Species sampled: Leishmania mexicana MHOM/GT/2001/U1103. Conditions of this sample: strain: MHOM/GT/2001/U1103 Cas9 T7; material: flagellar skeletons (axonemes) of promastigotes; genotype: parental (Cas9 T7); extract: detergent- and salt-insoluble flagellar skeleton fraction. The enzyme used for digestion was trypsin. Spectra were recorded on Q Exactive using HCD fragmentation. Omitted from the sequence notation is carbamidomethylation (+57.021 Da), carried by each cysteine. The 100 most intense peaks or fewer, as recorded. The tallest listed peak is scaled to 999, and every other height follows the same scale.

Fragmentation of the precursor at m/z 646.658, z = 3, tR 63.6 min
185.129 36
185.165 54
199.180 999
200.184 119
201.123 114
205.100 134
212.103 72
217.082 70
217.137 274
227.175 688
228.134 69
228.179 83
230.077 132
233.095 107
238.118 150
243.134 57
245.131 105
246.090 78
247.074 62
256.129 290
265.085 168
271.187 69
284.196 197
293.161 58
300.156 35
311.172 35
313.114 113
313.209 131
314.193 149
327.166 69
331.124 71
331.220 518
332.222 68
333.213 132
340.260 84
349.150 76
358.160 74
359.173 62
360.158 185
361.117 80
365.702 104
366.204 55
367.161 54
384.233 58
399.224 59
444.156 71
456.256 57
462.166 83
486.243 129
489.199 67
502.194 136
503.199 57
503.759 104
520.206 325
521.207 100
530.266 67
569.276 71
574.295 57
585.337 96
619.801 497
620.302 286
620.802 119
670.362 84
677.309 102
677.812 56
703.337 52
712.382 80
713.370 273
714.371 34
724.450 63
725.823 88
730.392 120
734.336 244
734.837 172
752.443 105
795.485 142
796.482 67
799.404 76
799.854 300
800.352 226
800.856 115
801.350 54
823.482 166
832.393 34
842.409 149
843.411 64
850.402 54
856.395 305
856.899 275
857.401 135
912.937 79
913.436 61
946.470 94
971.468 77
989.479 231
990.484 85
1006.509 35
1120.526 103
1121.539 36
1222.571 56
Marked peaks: 331.220: y2 | 730.392: y7 | 365.702: y7^2 | 1006.509: y9 | 503.759: y9^2 | 569.276: y10^2 | 619.801: y11^2 | 677.309: y12^2 | 734.336: y13^2 | 799.854: y14^2 | 856.395: y15^2 | 912.937: y16^2 | 227.175: b2 | 340.260: b3 | 585.337: b5 | 313.209: y2-18 | 314.193: y2-17 | 486.243: y4-17 | 243.134: y4-18^2 | 712.382: y7-18 | 713.370: y7-17 | 842.409: y8-17 | 989.479: y9-17 | 1120.526: y10-17 | 725.823: y13-17^2 | 199.180: a2 | 205.100: int TM-28 | 217.082: int DT | 217.137: int LM-28 | 228.134: int GGL | 230.077: int ND | 233.095: int TM | 245.131: int LM | 246.090: int MN | 313.114: int NDT-18 | 331.124: int NDT | 359.173: int LMN | 361.117: int MND | 462.166: int MNDT | 200.184: a2 13C | 228.179: b2 13C | 332.222: y2 13C | 366.204: y7^2 13C | 620.302: y11^2 13C | 620.802: y11^2 13C2 | 677.812: y12^2 13C | 714.371: y7-17 13C | 734.837: y13^2 13C | 800.352: y14^2 13C | 800.856: y14^2 13C2 | 843.411: y8-17 13C | 856.899: y15^2 13C | 857.401: y15^2 13C2 | 913.436: y16^2 13C | 990.484: y9-17 13C
Likeliest peptide: LLLMNDTMFEGGLGDRR - 99%
Modifications: none | Theoretical neutral mass: 1936.9499 Da | Matched intensity: 69% | Cleavages seen: 10 of 16 | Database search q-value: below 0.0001 | From protein: Uncharacterized protein (LMXM_31_1930, E9B2X1) | Observed mass: 1936.952 Da